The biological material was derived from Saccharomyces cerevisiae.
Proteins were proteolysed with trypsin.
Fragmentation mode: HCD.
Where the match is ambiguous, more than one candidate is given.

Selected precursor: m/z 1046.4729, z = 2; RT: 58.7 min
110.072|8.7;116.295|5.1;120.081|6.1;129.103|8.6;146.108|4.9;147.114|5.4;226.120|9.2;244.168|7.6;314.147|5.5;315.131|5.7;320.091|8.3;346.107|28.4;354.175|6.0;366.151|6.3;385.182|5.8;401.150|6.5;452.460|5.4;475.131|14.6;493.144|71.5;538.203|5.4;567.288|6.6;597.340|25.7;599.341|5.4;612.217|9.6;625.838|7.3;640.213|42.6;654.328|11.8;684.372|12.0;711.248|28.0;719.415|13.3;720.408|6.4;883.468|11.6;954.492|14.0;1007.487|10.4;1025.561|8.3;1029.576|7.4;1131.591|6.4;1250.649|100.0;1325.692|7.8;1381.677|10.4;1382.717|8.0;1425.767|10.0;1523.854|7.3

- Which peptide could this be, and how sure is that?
  [+42.0106]-MDGM[+15.9949]FAMPGAAAGAASPQQPK
How sure: very high
Competing matches: none

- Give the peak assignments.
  {"1250.649": "y14", "493.144": "b4", "640.213": "b5", "346.107": "b3", "711.248": "b6", "597.340": "y5", "475.131": "b4-H2O", "954.492": "y10", "684.372": "y6", "883.468": "y9", "1381.677": "y15", "612.217": "a5", "226.120": "internal PQ", "129.103": "y1-H2O", "320.091": "internal DGM[+15.9949]", "244.168": "y2", "625.838": "y14++", "366.151": "internal M[+15.9949]FA", "120.081": "immonium F", "147.114": "y1"}

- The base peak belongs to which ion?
  Ion: y14. m/z: 1250.649. Corresponds to the last 14 residues (PGAAAGAASPQQPK), charge 1+.

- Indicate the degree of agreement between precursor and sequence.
  Compared with the calculated m/z (1046.4685), the error amounts to +4.2 ppm.